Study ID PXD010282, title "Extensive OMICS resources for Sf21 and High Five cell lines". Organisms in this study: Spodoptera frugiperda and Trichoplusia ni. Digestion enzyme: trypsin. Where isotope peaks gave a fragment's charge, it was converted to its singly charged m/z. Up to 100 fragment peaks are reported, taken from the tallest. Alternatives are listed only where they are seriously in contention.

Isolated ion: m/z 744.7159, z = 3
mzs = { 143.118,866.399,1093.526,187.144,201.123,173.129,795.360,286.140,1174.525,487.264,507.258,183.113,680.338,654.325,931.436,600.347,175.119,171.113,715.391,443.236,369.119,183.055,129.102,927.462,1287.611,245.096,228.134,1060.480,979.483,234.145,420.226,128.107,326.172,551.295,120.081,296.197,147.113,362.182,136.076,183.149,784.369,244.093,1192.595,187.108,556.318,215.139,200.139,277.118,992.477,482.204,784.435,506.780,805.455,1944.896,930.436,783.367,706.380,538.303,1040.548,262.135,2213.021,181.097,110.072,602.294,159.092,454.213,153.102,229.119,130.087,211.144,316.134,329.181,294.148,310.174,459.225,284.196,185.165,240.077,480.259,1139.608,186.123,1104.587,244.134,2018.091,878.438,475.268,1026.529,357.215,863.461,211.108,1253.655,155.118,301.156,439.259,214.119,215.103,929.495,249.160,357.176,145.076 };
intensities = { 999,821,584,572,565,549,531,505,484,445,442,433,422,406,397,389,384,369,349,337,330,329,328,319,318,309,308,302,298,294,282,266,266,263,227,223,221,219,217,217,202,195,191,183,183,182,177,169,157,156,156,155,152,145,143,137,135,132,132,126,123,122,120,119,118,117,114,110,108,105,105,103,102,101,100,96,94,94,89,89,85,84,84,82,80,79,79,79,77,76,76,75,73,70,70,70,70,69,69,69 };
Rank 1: PM(ox)ATGKPIDIVNLADEAASFR
Conf.: confident, 98%
Formula: C97H158N26O32S; Theoretical neutral mass: 2231.1256 Da; Error: +0.1 ppm; Bond coverage: 13 of 20; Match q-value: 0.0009; Observed mass: 2231.126 Da
Peak annotations:
| m/z | ion |
|---|---|
| 866.399 | y_8 |
| 1093.526 | y_10 |
| 795.360 | y_7 |
| 680.338 | y_6 |
| 175.119 | y_1 |
| 927.462 | b_9 |
| 245.096 | b_2 |
| 979.483 | y_9 |
| 326.172 | internal PID |
| 551.295 | y_5 |
| 120.081 | Imm-F |
| 1192.595 | y_11 |
| 1040.548 | b_10 |
| 181.097 | b_2-CH4SO |
| 602.294 | b_6 |
| 316.134 | b_3 |
| 480.259 | y_4 |
| 1139.608 | b_11 |
| 863.461 | b_9-CH4SO |
| 1253.655 | b_12 |
| 439.259 | internal PIDI |